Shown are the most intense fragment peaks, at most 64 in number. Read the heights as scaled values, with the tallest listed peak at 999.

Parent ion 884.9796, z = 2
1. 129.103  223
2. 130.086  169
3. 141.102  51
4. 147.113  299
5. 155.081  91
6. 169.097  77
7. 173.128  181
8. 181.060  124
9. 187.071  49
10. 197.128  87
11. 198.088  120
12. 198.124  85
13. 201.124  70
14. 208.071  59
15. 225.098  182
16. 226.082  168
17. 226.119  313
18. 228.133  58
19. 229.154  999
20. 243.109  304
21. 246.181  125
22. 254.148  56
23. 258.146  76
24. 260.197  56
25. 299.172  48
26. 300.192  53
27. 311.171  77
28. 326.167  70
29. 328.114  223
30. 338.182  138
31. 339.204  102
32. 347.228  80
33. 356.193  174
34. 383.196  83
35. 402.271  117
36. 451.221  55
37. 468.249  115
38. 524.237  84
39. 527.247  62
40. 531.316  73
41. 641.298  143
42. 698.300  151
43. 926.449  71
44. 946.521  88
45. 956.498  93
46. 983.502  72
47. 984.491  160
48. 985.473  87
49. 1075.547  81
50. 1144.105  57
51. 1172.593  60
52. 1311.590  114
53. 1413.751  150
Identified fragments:
147.113 y1
260.197 y2
402.271 y4
531.316 y5
946.521 y9
1413.751 y13
243.109 b2
356.193 b3
129.103 y1-H2O
130.086 y1-NH3
225.098 b2-H2O
226.082 b2-NH3
338.182 b3-H2O
339.204 int. LPQ
468.249 int. PQLE
Candidate sequences:
* QNLPQLENSTIEAALK (firm)
Chemical formula: C76H129N21O27
Mass error: +4.5 ppm
Intensity explained: 34%
Bond coverage: 7 of 15
Stretches of unproven order: Q1-N2, P4-E7, N8-I11

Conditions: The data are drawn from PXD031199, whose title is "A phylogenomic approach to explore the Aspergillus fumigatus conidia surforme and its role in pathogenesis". Experimental condition: material: conidial surface peptides (trypsin shaving); medium: potato dextrose agar. enzyme=trypsin. The experiment used Q Exactive HF as its mass spectrometer.